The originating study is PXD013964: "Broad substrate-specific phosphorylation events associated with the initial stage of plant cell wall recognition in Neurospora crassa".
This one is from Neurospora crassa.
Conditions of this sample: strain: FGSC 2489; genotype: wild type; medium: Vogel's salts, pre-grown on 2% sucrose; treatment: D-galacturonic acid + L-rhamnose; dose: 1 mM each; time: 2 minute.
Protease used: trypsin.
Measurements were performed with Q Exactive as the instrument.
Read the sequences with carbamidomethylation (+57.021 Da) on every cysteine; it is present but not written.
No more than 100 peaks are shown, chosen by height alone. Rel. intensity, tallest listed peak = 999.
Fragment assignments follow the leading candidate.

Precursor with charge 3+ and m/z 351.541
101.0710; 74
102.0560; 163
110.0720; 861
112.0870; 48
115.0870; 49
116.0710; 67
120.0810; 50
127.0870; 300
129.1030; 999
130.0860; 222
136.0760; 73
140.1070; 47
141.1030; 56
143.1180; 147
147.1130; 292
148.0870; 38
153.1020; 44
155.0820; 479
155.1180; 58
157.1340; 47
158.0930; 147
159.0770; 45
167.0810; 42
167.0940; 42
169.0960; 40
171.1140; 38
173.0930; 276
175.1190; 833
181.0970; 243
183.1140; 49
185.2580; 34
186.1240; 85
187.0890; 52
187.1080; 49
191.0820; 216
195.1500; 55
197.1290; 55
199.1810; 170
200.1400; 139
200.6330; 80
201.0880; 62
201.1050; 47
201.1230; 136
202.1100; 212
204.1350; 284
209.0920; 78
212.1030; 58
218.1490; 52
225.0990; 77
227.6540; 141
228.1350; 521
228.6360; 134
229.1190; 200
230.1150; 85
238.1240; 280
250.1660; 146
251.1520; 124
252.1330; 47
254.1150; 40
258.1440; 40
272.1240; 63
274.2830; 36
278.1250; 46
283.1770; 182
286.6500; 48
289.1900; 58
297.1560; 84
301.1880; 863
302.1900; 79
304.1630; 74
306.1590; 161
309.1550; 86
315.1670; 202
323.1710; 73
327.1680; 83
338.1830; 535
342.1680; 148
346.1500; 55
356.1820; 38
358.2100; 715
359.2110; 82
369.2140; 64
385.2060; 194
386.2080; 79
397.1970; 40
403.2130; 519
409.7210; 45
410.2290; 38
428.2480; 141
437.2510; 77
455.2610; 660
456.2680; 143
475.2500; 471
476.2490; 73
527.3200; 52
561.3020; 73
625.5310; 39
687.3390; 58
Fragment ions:
y1	147.1130
y2	204.1350
y3	301.1880
y4	358.2100
y5	455.2610
y5++	228.1350
b2	200.1400
b3	315.1670
b4	428.2480
b5	527.3200
y1-H2O	129.1030
y1-NH3	130.0860
y2-H2O	186.1240
y2-NH3	187.1080
y3-H2O	283.1770
b2-NH3	183.1140
b3-H2O	297.1560
internal-GPG	212.1030
internal-PGP	252.1330
internal-PGPG	309.1550
internal-APGP	323.1710
y5++ M+1	228.6360
y3 M+1	302.1900
y4 M+1	359.2110
y5 M+1	456.2680
ID: AKDLVAPGPGK [almost certain]
Modifications: none | Monoisotopic mass: 1051.6026 Da | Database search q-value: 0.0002 | From protein: Isocitrate dehydrogenase [NADP] (tca-5, V5ILI1)